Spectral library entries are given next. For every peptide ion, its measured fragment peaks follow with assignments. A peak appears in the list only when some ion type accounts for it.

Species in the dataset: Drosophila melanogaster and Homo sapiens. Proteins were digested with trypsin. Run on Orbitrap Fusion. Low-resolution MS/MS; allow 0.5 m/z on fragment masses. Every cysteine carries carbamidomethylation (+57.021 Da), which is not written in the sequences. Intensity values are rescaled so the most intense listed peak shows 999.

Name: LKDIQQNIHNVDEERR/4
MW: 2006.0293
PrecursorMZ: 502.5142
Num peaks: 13
110.22 222 imm. H
175.12 702 y_1+
225.16 191 b_2-NH3+
242.14 206 b_2+
357.06 260 b_3+
470.17 564 b_4+
507.37 999 y_12-H2O+++
589.36 773 y_4+
590.18 208 y_4+ iso1
641.32 534 y_10++
705.38 886 y_11++
769.46 804 y_12++
883.51 229 y_14++
Confidence: 0.99

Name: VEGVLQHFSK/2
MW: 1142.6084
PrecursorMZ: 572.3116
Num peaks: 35
120.15 109 imm. F
129.14 380 y_1-H2O+
147.13 182 y_1+
201.18 949 a_2+
216.18 57 y_2-H2O+
217.19 84 y_2-NH3+
229.14 639 b_2+
234.20 230 y_2+
286.17 536 b_3+
357.22 210 a_4+
380.32 128 y_6++
381.21 192 y_3+
382.18 40 y_3+ iso1
385.22 99 b_4+
458.41 412 y_8++
498.28 65 b_5+
500.26 103 y_4-H2O+
518.24 419 y_4+
519.21 84 y_4+ iso1
522.94 235 y_9++
563.49 92 precursor-H2O++
629.26 159 y_5-NH3+
630.24 55 y_5-NH3+ iso1
646.26 272 y_5+
647.24 98 y_5+ iso1
741.29 51 y_6-H2O+
759.34 611 y_6+
760.30 190 y_6+ iso1
858.38 92 y_7+
859.32 41 y_7+ iso1
897.42 73 y_8-H2O+
915.41 999 y_8+
916.39 456 y_8+ iso1
1044.41 219 y_9+
1045.43 124 y_9+ iso1
Confidence: 0.99

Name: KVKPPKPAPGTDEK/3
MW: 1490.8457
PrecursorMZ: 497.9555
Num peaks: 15
129.02 999 y_1-H2O+
147.07 235 y_1+
211.12 67 b_2-NH3+
276.09 149 y_2+
407.59 152 y_8++
471.82 139 y_9++
492.08 323 y_4+
500.93 70 b_10++
551.77 147 b_11++
568.81 392 y_11++
632.47 389 y_12++
646.14 619 y_6+
647.21 134 y_6+ iso1
678.34 141 b_6+
814.25 440 y_8+
Confidence: 0.99

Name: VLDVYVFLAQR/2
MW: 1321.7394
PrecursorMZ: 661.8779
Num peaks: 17
120.02 848 imm. F
136.09 381 imm. Y
175.12 320 y_1+
185.16 826 a_2+
213.04 341 b_2+
328.14 728 b_3+
487.17 426 y_4+
590.12 213 b_5+
617.25 204 y_5-NH3+
634.24 891 y_5+
652.99 265 precursor-H2O++
733.32 696 y_6+
896.37 999 y_7+
897.39 358 y_7+ iso1
995.45 253 y_8+
1110.45 679 y_9+
1111.28 218 y_9+ iso1
Confidence: 0.99